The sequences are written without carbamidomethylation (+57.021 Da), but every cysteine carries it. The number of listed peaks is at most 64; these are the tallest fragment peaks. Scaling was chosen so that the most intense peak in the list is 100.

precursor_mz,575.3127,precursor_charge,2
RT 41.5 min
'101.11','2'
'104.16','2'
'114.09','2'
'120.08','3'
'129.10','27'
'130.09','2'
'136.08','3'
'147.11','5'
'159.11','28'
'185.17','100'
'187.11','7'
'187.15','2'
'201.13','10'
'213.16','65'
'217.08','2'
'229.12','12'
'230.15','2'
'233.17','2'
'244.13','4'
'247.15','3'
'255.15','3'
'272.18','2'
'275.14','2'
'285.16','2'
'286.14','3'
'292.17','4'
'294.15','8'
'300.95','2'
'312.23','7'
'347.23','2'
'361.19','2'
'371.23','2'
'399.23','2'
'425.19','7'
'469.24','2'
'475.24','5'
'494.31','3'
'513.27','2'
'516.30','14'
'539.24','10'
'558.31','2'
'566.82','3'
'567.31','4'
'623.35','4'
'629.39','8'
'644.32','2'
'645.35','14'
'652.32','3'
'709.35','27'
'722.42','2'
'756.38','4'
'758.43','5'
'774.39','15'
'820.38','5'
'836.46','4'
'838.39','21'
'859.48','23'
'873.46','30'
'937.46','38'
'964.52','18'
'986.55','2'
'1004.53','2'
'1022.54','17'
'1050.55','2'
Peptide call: VIVEGINMM(+15.99)K, 0.95
Mods: oxidation on M9 | Elemental formula: C49H88N12O15S2 | Calculated mass: 1148.5934 Da | Mass error: +15.2 ppm | Bond coverage: 9 of 9 | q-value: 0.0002 | Residues the ladder does not order: none
Annotated peaks: 101.11 [imm(K)] | 129.10 [y1-H2O] | 130.09 [y1-NH3] | 147.11 [y1] | 185.17 [a2] | 201.13 [int VE-CO] | 213.16 [b2] | 229.12 [int VE] | 230.15 [y2-CH4SO] | 285.16 [int GIN] | 286.14 [int VEG] | 294.15 [y2] | 312.23 [b3] | 361.19 [y3-CH4SO] | 399.23 [int IVEG] | 425.19 [y3] | 475.24 [y4-CH4SO] | 539.24 [y4] | 645.35 [y6-CH4SO] | 652.32 [y5] | 709.35 [y6] | 774.39 [y7-CH4SO] | 820.38 [y7-H2O] | 838.39 [y7] | 873.46 [y8-CH4SO] | 937.46 [y8] | 1050.55 [y9]
Further peaks fit a co-eluting peptide: SVGANVEFTVK (2+), giving 187.11 [b2] | 244.13 [b3] | 347.23 [y3] | 623.35 [y5] | 722.42 [y6] | 836.46 [y7] | 964.52 [y9]

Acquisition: The sample: material: bacterial cells; medium: meat simulation medium; time: exponential growth phase. The proteins underwent trypsin digestion. The fragmentation method was HCD, and the measurements were made on Q Exactive HF-X.